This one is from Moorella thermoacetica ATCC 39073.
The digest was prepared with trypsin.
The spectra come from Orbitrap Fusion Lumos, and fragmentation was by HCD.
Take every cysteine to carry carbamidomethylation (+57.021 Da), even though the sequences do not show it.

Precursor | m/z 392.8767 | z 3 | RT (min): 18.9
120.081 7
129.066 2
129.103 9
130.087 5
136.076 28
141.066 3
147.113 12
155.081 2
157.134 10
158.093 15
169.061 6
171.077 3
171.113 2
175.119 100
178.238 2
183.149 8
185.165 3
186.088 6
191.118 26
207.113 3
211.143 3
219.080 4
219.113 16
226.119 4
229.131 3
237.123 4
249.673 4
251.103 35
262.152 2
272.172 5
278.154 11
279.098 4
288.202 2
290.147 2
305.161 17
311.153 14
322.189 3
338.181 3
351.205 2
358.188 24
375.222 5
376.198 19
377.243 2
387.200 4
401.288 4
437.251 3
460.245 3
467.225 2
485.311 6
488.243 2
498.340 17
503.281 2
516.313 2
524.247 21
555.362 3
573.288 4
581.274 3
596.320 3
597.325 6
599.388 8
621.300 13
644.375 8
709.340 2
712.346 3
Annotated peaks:
mz,ion
175.12,y1
158.09,y1-NH3
387.20,y3
460.25,y8^2+
171.11,b2
709.34,y6
290.15,y2
Match: LGSPLQGHPDR, almost certain, 99%
Elemental formula: C50H81N17O16
Theoretical neutral mass: 1175.6047 Da
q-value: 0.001
Measured neutral mass: 1175.608 Da